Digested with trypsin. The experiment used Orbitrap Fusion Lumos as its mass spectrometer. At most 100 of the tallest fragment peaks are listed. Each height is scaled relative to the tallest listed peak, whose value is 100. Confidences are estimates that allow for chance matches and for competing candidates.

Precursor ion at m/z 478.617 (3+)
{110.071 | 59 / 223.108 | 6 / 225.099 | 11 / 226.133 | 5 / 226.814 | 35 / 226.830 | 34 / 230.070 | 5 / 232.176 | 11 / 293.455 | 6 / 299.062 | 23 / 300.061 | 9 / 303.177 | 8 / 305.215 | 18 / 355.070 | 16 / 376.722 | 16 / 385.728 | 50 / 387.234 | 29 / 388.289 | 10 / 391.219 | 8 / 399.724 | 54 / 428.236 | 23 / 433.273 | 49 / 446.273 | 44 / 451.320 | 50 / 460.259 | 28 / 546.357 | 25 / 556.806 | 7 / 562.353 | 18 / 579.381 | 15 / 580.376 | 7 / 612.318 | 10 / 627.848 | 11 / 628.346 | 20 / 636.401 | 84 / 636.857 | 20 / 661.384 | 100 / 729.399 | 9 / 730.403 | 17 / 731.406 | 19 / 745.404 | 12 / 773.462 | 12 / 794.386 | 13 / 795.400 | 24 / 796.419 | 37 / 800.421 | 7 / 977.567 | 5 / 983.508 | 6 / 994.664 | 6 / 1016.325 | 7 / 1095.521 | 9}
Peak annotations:
* 451.320 = y1
* 579.381 = y2
* 636.401 = y3
* 773.462 = y4
* 387.234 = y4 2+
* 433.273 = b1
* 546.357 = b2
* 661.384 = b3
* 399.724 = b4 2+
* 428.236 = b5 2+
* 562.353 = y2-NH3
* 110.071 = H immonium
* 305.215 = cleaved tag
Peptide: [TMTpro]-QLDHGQK[TMTpro], 99%
Mods: a TMTpro tag on the N-terminus and a TMTpro tag on K7 | Formula: C50[13C]14H106N14[15N]4O18 | Calculated monoisotopic mass: 1432.8284 Da | Explained intensity: 48% | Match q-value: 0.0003 | Measured neutral mass: 1432.829 Da | Residues the ladder does not order: none